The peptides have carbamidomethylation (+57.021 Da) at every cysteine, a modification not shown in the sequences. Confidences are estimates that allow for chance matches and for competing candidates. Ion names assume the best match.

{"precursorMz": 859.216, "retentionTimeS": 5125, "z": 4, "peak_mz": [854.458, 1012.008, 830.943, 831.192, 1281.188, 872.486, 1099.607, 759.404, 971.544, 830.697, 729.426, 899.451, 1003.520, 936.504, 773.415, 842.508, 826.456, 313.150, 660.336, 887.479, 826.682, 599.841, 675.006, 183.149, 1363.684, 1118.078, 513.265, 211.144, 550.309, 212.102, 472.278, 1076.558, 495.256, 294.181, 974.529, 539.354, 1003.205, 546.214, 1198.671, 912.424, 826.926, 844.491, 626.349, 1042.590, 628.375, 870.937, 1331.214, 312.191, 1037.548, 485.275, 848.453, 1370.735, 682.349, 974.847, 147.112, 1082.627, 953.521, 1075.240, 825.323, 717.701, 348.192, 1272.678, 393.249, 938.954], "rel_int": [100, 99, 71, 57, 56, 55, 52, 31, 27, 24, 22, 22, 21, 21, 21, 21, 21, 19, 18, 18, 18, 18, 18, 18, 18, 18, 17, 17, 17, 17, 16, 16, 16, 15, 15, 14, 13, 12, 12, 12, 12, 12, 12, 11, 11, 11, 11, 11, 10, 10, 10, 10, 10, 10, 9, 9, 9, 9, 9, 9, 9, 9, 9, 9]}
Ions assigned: [(854.46, "y25+++"), (1012.01, "y20++"), (830.94, "y32++++ isotope"), (831.19, "y32++++ 2nd isotope"), (1281.19, "y25++"), (872.49, "b8+"), (1099.61, "y10+"), (971.54, "y8+"), (830.70, "y32++++"), (729.43, "y6+"), (899.45, "y18++"), (936.50, "y27+++"), (773.42, "b7+"), (842.51, "y7+"), (313.15, "internal PNT"), (660.34, "internal PNTSLF"), (887.48, "y26+++"), (599.84, "y11++"), (675.01, "y20+++"), (183.15, "a2+"), (1118.08, "b22++"), (513.27, "b5+"), (211.14, "b2+"), (550.31, "y10++"), (212.10, "internal PN"), (472.28, "y4+"), (495.26, "b5-H2O+"), (294.18, "internal PLT-H2O"), (539.35, "internal PLTVK"), (1003.21, "y29+++"), (1198.67, "y11+"), (844.49, "a8+"), (626.35, "b6+"), (1042.59, "y9+"), (628.38, "y5+"), (870.94, "y17++"), (312.19, "internal PLT"), (1370.74, "y13+"), (147.11, "y1+"), (1082.63, "b10+"), (717.70, "y21+++"), (348.19, "internal SLF"), (1272.68, "y25-NH3++")]
Peptide call: IPNTSLFVPLTVKPQGPSADGDVGAELTRPLDK with an M+1 precursor (90%)
Mods: none
Molecular formula: C153H250N40O49
Matched intensity: 79%
Species: Homo sapiens
Order not fixed by the main ion series: N3-T4, P9-L10, T11-V12, P14-Q15, P17-D20, G21-D22, P30-D32

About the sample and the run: Taxon: Homo sapiens. The sample: strain: NB4; material: cells; medium: RPMI-1640; method: label-free nanoLC-MS/MS, Q Exactive, Top10 HCD. Peptides were produced with trypsin as the protease. Ions fragmented via HCD.